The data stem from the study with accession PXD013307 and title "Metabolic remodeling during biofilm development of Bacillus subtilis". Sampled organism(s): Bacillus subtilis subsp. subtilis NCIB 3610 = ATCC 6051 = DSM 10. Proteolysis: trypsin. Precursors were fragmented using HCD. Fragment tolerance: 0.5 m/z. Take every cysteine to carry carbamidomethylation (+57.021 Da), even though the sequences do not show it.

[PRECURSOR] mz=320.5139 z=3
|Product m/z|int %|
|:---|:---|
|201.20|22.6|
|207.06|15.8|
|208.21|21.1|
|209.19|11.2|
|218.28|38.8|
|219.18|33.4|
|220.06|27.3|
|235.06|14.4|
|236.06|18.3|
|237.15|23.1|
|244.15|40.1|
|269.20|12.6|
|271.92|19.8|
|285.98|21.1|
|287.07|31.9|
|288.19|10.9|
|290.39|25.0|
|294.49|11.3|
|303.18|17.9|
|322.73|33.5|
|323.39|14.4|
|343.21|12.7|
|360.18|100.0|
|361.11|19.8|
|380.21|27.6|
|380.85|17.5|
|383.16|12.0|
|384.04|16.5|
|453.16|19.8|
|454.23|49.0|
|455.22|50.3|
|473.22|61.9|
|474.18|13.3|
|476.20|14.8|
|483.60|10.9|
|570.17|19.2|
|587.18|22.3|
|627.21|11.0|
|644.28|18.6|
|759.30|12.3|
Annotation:
  303.18 y2 +KR
  360.18 y3 +G
  473.22 y4 +L
  237.15 y4++
  644.28 y6 +GN
  322.73 y6++
  759.30 y7 +D
  380.21 y7++
  201.20 b2 +SL
  244.15 b5++ +DGN
  235.06 b5-H2O++
  361.11 y3 isotope
  474.18 y4 isotope
ID: SLDGNLGKR, 99%
Modifications: none
Calculated mass: 958.5196 Da
Precursor mass error: +0.3 ppm
Intensity explained: 42%
Bonds covered: 5 of 8
Protein: Protein Veg (veg, P37466)
Taxon: Bacillus subtilis
Observed mass: 958.520 Da
Order taken from the database: S1-L2, G4-N5, K8-R9